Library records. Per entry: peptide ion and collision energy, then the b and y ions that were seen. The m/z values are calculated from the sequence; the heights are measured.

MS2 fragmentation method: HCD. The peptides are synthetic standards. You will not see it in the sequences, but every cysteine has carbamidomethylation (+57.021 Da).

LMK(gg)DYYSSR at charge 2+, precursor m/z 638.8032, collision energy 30
175.119	7	y1+
245.132	11	b2+
262.151	7	y2+
349.183	24	y3+
487.270	21	b3+
512.246	26	y4+
516.741	41	y7++
582.261	53	y8++
602.297	3	b4+
675.310	46	y5+
765.360	3	b5+
790.337	100	y6+
1032.474	85	y7+
1163.515	14	y8+

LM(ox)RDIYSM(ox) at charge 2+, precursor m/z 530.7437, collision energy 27
166.053	100	y1+
253.085	94	y2+
261.127	2	b2+
323.173	1	b5++
404.705	2	b6++
416.149	19	y3+
417.228	2	b3+
448.221	5	b7++
532.255	9	b4+
645.339	35	b5+
800.361	10	y6+
808.402	90	b6+
895.434	39	b7+
947.396	7	y7+

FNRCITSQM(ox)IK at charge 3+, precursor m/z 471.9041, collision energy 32
147.113	33	y1+
209.614	2	b3++
260.197	17	y2+
262.119	7	b2+
289.629	22	b4++
311.665	4	y5++
346.171	1	b5++
362.189	2	y6++
396.695	8	b6++
407.232	27	y3+
418.220	30	b3+
440.211	3	b7++
504.240	4	b8++
535.291	17	y4+
576.797	14	y9++
578.250	71	b4+
622.323	100	y5+
633.818	45	y10++
691.334	24	b5+
723.371	67	y6+
792.382	5	b6+
836.455	2	y7+
879.414	2	b7+

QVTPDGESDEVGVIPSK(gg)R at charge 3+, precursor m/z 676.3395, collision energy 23
175.119	2	y1+
228.134	8	b2+
301.174	17	y4++
329.182	8	b3+
357.716	9	y5++
435.761	5	y7++
485.296	2	y8++
504.289	2	y3+
601.342	100	y4+
650.846	2	y11++
714.426	27	y5+
727.326	4	b7+
743.878	4	y13++
801.392	2	y14++
813.494	6	y6+
849.918	40	y15++
870.516	29	y7+
900.442	25	y16++
929.385	3	b9+
969.584	3	y8+
1058.427	13	b10+
1157.496	4	b11+
1214.517	14	b12+
1313.586	8	b13+
1426.670	1	b14+

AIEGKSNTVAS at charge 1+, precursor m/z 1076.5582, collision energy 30
185.128	50	b2+
314.171	26	b3+
371.193	24	b4+
499.287	70	b5+
586.320	82	b6+
700.362	46	b7+
706.373	25	y7+
763.394	46	y8+
801.410	60	b8+
892.437	38	y9+
900.479	100	b9+
971.516	70	b10+

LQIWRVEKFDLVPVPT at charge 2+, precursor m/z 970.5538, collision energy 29
217.118	100	y2+
242.150	13	b2+
316.187	1	y3+
355.234	3	b3+
413.239	18	y4+
512.308	2	y5+
658.362	6	b10++
697.414	3	b5+
700.401	1	y12++
714.904	3	b11++
764.438	10	b12++
796.483	3	b6+
812.964	21	b13++
862.498	22	b14++
925.525	11	b7+
1053.620	3	b8+
1200.689	2	b9+
1315.716	7	b10+
1428.800	5	b11+
1527.868	39	b12+
1723.989	7	b14+

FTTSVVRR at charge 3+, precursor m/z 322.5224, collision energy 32
175.119	100	y1+
265.182	7	y4++
308.698	26	y5++
331.220	7	y2+
359.222	56	y6++
409.746	37	y7++
430.288	9	y3+
529.357	7	y4+
616.389	21	y5+